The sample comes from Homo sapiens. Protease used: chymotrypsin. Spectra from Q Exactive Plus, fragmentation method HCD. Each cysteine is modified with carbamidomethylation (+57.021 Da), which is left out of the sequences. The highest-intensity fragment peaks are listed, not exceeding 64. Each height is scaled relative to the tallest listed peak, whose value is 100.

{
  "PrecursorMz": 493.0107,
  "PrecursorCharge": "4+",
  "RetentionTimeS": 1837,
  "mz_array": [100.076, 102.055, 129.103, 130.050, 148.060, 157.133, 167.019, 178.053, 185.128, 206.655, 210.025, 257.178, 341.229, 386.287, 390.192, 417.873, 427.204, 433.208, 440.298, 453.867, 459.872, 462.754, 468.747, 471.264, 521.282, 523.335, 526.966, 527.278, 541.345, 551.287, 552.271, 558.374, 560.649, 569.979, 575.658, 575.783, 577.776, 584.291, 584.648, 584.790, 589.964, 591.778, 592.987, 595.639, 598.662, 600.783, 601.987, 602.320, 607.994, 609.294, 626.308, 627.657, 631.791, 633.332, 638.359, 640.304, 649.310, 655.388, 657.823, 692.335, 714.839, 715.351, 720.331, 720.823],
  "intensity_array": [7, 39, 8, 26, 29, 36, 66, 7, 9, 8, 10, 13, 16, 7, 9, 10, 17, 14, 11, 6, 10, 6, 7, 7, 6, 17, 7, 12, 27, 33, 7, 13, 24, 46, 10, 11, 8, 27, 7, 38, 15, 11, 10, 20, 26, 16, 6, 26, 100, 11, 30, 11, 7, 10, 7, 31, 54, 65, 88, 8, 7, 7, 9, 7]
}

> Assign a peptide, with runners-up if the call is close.
AIRVTNPNARLRSEENE
How sure: confident, 99%

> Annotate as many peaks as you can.
607.994 is b16+++, 657.823 is y11++, 655.388 is b6, 649.310 is y11-NH3++, 569.979 is b15+++, 102.055 is immonium E, 157.133 is a2, 148.060 is y1, 541.345 is b5, 130.050 is y1-H2O, 595.639 is y15+++, 523.335 is b5-H2O, 600.783 is y10-NH3++, 341.229 is b3, 609.294 is y10++, 440.298 is b4, 633.332 is y16+++, 185.128 is b2, 526.966 is b14+++, 714.839 is y12++, 471.264 is int. RVTN, 552.271 is y9++, 638.359 is b6-NH3

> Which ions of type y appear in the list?
y1, y9, y10, y11, y12, y15 and y16.

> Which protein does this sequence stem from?
Large ribosomal subunit protein eL32 (RPL32, P62910), residues 119 to 135.

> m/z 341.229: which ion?
m/z 341.229 = b3; the first 3 residues (AIR), charge 1+.